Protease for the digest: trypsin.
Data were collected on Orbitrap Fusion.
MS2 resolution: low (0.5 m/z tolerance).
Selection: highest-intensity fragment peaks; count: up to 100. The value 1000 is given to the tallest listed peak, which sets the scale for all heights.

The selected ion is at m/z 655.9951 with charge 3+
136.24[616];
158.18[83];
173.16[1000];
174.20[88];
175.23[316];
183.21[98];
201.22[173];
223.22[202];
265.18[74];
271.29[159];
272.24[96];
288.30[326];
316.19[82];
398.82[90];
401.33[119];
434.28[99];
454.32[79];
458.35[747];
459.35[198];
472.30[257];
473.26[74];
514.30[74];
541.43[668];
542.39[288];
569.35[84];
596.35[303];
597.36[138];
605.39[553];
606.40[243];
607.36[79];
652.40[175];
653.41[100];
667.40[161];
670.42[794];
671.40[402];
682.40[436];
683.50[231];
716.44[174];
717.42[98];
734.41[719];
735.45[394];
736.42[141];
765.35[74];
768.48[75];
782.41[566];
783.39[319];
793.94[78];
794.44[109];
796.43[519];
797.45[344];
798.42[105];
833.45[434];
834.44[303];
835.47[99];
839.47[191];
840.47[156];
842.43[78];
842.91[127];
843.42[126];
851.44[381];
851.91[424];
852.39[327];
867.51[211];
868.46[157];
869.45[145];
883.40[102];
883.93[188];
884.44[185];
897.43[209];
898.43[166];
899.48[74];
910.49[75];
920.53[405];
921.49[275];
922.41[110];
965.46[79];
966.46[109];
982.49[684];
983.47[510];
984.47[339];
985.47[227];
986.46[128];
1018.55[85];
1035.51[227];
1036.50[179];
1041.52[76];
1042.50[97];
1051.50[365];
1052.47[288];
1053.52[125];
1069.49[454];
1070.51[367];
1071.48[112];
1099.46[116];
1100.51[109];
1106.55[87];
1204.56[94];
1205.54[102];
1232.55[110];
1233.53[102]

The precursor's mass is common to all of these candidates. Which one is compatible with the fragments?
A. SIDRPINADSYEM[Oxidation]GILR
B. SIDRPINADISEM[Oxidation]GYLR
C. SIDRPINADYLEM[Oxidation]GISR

A, sequence SIDRPINADSYEM[Oxidation]GILR.

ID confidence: 99%
Labelled peaks: 136.24 immonium Y, 173.16 a2, 175.23 y1, 183.21 b2-H2O, 201.22 b2 or y3²⁺, 288.30 y2, 316.19 b3, 398.82 b7²⁺, 401.33 y3, 434.28 b8²⁺, 454.32 b4-H2O, 458.35 y4, 459.35 y4 13C, 472.30 b4, 473.26 b4 13C, 569.35 b5, 605.39 y5, 606.40 y5 13C, 682.40 b6, 683.50 b6 13C, 734.41 y6, 735.45 y6 13C, 768.48 a7, 796.43 b7, 797.45 b7 13C, 867.51 b8, 883.93 y15²⁺, 897.43 y7, 965.46 b9-NH3, 982.49 b9, 983.47 b9 13C, 1041.52 a10, 1069.49 b10, 1070.51 b10 13C, 1099.46 y9, 1232.55 b11, 1233.53 b11 13C